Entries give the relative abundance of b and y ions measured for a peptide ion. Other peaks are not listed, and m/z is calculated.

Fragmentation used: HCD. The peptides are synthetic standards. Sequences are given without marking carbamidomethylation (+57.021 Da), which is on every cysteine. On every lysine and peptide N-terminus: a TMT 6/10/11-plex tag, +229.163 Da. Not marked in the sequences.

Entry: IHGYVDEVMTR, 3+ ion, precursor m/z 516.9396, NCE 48
175.119 30 y1+
240.660 100 b2++
269.171 27 b3++
276.167 9 y2+
343.254 93 b1+
350.703 3 b4++
407.207 14 y3+
457.750 2 b6++
480.313 28 b2+
506.276 17 y4+
537.335 49 b3+
635.318 17 y5+
700.398 5 b4+
750.345 14 y6+
849.413 4 y7+

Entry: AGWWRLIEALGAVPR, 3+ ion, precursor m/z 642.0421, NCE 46
175.119 79 y1+
272.172 95 y2+
301.207 26 b1+
358.229 46 b2+
371.240 11 y3+
442.277 8 y4+
443.748 31 b5++
499.299 51 y5+
500.290 23 b6++
544.308 100 b3+
556.832 10 b7++
612.383 31 y6+
621.353 67 b8++
656.872 64 b9++
683.420 59 y7+
690.909 5 y12++
713.414 25 b10++
730.387 26 b4+
741.925 95 b11++
777.443 16 b12++
812.462 64 y8+
886.489 5 b5+
925.547 36 y9+
1038.631 31 y10+
1241.699 5 b8+
1312.736 3 b9+

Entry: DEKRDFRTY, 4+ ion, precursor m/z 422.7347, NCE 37
182.081 19 y1+
283.129 10 y2+
329.871 6 b4+++
345.197 100 b1+
368.213 35 b5+++
405.566 23 y7+++
416.252 32 b3++
417.236 14 b6+++
439.230 12 y3+
448.580 28 y8+++
474.240 51 b2+
494.303 2 b4++
551.816 4 b5++
586.298 65 y4+
625.351 8 b6++
701.325 27 y5+